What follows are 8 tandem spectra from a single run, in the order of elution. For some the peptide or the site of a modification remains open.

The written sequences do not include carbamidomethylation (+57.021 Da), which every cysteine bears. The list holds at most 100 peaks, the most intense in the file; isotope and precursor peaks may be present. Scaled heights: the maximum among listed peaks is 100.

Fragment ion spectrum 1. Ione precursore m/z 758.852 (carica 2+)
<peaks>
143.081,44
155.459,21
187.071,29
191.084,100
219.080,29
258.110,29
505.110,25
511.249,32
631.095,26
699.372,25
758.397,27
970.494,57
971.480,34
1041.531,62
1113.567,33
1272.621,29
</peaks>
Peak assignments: y4 at 511.249 | y9 at 970.494 | y10 +A at 1041.531 | b2 +SM at 219.080 | a2 at 191.084 | internal AA at 143.081 | internal GE at 187.071 | internal GEA at 258.110
Candidate: SMGEAASSTALSNYK
Certainty: 90%
Matched intensity: 63%
Protein match: Heat shock protein belonging to the HSP70 family (HSP70_1, B8BQL0)

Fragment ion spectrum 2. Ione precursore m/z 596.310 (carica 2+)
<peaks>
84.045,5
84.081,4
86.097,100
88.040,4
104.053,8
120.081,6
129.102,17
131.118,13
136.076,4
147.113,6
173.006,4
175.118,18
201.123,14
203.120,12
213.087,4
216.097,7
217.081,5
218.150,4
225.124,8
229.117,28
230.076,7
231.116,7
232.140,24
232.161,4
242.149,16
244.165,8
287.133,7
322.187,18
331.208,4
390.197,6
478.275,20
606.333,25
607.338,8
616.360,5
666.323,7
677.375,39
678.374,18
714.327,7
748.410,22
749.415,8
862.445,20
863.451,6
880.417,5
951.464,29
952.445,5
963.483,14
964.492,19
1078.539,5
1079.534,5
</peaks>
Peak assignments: y1 +R at 175.118 | y2 +G at 232.140 | y3 +V at 331.208 | y4 +F at 478.275 | y5 +Q at 606.333 | y6 +A at 677.375 | y7 +A at 748.410 | y8 +N at 862.445 | y9 +T at 963.483 | y10 +D at 1078.539 | b2 +LD at 229.117 | b7 at 714.327 | a2 at 201.123 | internal TN at 216.097 | internal DT at 217.081 | internal TNA at 287.133 | immonium Q-NH3 at 84.045 | immonium L/I at 86.097 | immonium D at 88.040 | immonium F at 120.081 | y5 13C at 607.338 | y6 13C at 678.374 | y7 13C at 749.415 | y8 13C at 863.451 | y10 13C at 1079.534
Candidate: LDTNAAQFVGR
Certainty: 99%
Matched intensity: 66%
Protein match: Uncharacterized protein (THAPSDRAFT_10661, B8CE63)

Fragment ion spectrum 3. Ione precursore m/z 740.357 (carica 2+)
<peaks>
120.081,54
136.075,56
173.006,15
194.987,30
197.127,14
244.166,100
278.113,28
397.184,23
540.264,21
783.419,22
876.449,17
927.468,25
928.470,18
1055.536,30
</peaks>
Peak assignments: y2 +PK at 244.166 | y7 at 783.419 | y9 +GS at 927.468 | y11 +GA at 1055.536 | b3 +YGG at 278.113 | internal PEVVD at 540.264 | immonium F at 120.081 | immonium Y at 136.075 | y9 13C at 928.470
Candidate: YGGFGAGSPEVVDPK
Certainty: 90%
Matched intensity: 78%
Protein match: Secreted protein (THAPSDRAFT_2343, B8BU34)

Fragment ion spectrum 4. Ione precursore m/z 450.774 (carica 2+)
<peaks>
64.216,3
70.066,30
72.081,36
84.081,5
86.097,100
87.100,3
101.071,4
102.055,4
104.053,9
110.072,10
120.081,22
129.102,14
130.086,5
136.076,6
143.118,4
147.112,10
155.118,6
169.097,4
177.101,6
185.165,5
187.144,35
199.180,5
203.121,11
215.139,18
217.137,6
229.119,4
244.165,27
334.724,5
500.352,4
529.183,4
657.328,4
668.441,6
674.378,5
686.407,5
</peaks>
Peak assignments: y1 +K at 147.112 | y2 +P at 244.165 | y6 at 686.407 | b2 +TL at 215.139 | y1-H2O at 129.102 | y1-NH3 at 130.086 | a2 at 187.144 | internal LD at 229.119 | immonium P at 70.066 | immonium K-NH3 at 84.081 | immonium L/I at 86.097 | immonium L/I 13C at 87.100
Candidate: TLLTLDPK
Certainty: 85%
Alternative assignments: another sequence or form (15%)
Matched intensity: 60%
Protein match: RS9, ribosomal protein 9 (RS9, B8C1H2)

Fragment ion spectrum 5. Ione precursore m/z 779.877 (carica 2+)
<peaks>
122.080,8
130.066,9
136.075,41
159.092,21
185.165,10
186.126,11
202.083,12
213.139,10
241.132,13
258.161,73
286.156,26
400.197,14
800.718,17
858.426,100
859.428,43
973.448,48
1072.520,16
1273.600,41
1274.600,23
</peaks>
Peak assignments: y7 at 858.426 | y8 +D at 973.448 | y9 +V at 1072.520 | y11 +NS at 1273.600 | b2 +WV at 286.156 | b3 +N at 400.197 | a2 at 258.161 | internal NS at 202.083 | immonium W at 159.092 | y7 13C at 859.428 | y11 13C at 1274.600
Candidate: WVNSVDPNNMLNR
Certainty: 90%
Matched intensity: 78%
Protein match: Uncharacterized protein (THAPSDRAFT_1953, B8BSE1)

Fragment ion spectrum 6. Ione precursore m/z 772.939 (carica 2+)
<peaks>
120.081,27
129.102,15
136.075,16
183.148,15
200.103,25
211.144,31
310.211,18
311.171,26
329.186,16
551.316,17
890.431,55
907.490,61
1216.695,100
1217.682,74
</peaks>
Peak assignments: y5 at 551.316 | y8 +LQD at 907.490 | y11 +PLV at 1216.695 | b3 +ISQ at 329.186 | y1-H2O at 129.102 | b3-H2O at 311.171 | b12-H2O at 1217.682 | internal PL-CO at 183.148 | internal PL at 211.144 | internal PLV at 310.211 | immonium Y at 136.075
Candidate: ISQPLVLQDGLAYK
Certainty: 60%
Alternative assignments: another sequence or form (40%)

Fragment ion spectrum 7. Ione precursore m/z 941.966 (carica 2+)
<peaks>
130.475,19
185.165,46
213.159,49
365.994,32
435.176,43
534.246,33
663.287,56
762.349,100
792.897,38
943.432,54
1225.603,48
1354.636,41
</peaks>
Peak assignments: y10 at 1225.603 | b2 +VL at 213.159 | a2 at 185.165
Candidate: VLTSEQYEQLTSDLEK
Certainty: 60%
Alternative assignments: another sequence or form (40%)

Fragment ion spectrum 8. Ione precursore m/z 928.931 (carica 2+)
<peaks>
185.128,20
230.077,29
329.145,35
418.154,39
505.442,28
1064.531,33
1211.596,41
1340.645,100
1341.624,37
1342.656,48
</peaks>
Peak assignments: y9 at 1064.531 | y10 +F at 1211.596 | y11 +E at 1340.645 | b4 at 418.154 | internal ND at 230.077 | internal NDV at 329.145
Candidate: STNDVEFDFEGENLIK
Certainty: 90%
Matched intensity: 68%
Protein match: GS catalytic domain-containing protein (GLNN, B8CGK1)

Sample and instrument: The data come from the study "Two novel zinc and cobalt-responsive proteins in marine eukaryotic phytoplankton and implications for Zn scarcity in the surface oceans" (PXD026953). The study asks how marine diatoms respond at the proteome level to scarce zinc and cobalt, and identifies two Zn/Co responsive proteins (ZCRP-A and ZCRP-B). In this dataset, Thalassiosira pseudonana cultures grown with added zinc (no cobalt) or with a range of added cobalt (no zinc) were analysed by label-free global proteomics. Experimental condition: organism: Thalassiosira pseudonana; strain: CCMP1335; material: whole cells; treatment: zinc added (no cobalt); time: log phase; medium: EDTA-buffered trace metal seawater medium. Cleavage enzyme: trypsin. The measurements were made on Q Exactive.